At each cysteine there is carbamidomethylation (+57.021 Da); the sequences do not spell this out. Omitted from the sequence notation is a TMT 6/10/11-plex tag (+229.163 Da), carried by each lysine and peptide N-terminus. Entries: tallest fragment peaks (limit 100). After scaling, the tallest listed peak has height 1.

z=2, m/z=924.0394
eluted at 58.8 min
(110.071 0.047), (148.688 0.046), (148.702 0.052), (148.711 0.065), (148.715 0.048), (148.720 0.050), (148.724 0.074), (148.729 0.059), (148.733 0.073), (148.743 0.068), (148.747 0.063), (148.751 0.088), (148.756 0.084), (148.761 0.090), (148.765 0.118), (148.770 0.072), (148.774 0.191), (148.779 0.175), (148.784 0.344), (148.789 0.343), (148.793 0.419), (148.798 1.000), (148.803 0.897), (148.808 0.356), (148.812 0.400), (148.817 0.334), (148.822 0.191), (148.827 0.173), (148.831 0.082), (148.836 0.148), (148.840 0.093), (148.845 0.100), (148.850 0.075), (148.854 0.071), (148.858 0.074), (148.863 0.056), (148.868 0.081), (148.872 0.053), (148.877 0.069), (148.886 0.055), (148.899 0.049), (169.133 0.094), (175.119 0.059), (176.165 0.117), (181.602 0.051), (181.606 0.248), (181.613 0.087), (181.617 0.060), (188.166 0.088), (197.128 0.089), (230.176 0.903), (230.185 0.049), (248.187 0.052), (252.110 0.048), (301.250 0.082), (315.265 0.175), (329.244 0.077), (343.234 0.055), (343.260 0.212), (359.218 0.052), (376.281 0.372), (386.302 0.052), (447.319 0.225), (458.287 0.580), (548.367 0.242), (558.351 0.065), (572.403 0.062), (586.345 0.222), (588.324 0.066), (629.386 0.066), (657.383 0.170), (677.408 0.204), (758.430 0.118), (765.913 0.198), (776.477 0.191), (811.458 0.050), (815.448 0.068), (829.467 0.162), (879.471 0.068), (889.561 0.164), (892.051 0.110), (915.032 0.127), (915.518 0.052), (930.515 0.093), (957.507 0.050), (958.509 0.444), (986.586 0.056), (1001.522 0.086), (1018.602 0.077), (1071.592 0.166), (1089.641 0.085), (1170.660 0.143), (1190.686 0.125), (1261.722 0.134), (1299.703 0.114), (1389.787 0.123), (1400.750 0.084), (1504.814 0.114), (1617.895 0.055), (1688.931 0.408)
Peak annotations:
376.281	y1 +K
447.319	y2 +A
548.367	y3 +T
677.408	y4 +E
776.477	y5 +V
889.561	y6 +I
1018.602	y7 +E
1089.641	y8 +A
1190.686	y9 +T
1261.722	y10 +A
1389.787	y11 +Q
1504.814	y12 +D
343.260	b1 +I
458.287	b2 +D
586.345	b3 +Q
657.383	b4 +A
758.430	b5 +T
829.467	b6 +A
958.509	b7 +E
1071.592	b8 +I
1170.660	b9 +V
1299.703	b10 +E
1400.750	b11 +T
811.458	b6-H2O
315.265	a1
558.351	a3
629.386	a4
930.515	a7
915.032	p-H2O++
915.518	p-NH3++
Match: IDQATAEIVETAK - confident, 99%
Modified residues: only the fixed ones
Calculated monoisotopic mass: 1846.0453 Da
Precursor mass error: +10.2 ppm
Share of listed intensity explained: 33%
Protein match: Small ribosomal subunit protein uS10 (rpsJ, P0A7R7)
Protein's organism: Escherichia coli
Neutral mass: 1846.064 Da
Peptide ends: one end was not made by the enzyme
Residues the ladder does not order: none

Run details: Taxonomy: Escherichia coli. The sample: strain: DH5-alpha; material: cell lysate digest; medium: LB broth. Enzyme: trypsin. These are HCD spectra acquired on Orbitrap Fusion.